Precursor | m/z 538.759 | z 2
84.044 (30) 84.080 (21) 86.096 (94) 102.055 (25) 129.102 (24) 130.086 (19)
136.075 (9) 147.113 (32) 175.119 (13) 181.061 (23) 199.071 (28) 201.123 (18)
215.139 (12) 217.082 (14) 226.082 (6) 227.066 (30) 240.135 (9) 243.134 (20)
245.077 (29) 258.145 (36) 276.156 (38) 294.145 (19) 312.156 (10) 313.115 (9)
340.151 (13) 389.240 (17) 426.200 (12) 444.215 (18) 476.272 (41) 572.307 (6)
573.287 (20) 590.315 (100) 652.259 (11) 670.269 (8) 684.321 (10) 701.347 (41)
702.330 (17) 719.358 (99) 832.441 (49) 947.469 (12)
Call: EDLENSIEK 0.99
Molecular formula: C44H73N11O20 | Calculated mass: 1075.5033 Da | Bonds covered: 8 of 8 | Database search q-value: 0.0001 | Protein: Protein TIC 22-like, chloroplastic (KIW84_071927, A0A9D4VM10) | Position in protein: 207-215 | Protein's organism: Pisum sativum
Peak labels: 147.113 -> y1+ | 276.156 -> y2+ | 389.240 -> y3+ | 476.272 -> y4+ | 590.315 -> y5+ | 719.358 -> y6+ | 832.441 -> y7+ | 947.469 -> y8+ | 245.077 -> b2+ | 129.102 -> y1-H2O+ | 130.086 -> y1-NH3+ | 258.145 -> y2-H2O+ | 572.307 -> y5-H2O+ | 573.287 -> y5-NH3+ | 701.347 -> y6-H2O+ | 702.330 -> y6-NH3+ | 227.066 -> b2-H2O+ | 340.151 -> b3-H2O+ | 670.269 -> b6-H2O+ | 102.055 -> a1+ | 217.082 -> a2+ | 201.123 -> int. SI | 215.139 -> int. LE-CO | 243.134 -> int. LE | 84.044 -> imm E-H2O | 84.080 -> imm K-NH3 | 86.096 -> imm L/I

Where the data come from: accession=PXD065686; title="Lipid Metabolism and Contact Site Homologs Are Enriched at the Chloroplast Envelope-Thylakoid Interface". This one is from Lathyrus oleraceus. Recorded for this sample: material: chloroplast membrane fraction; extract: sucrose gradient membrane fraction, in-gel tryptic digest. The protease used was trypsin. Spectra were acquired on Orbitrap Eclipse.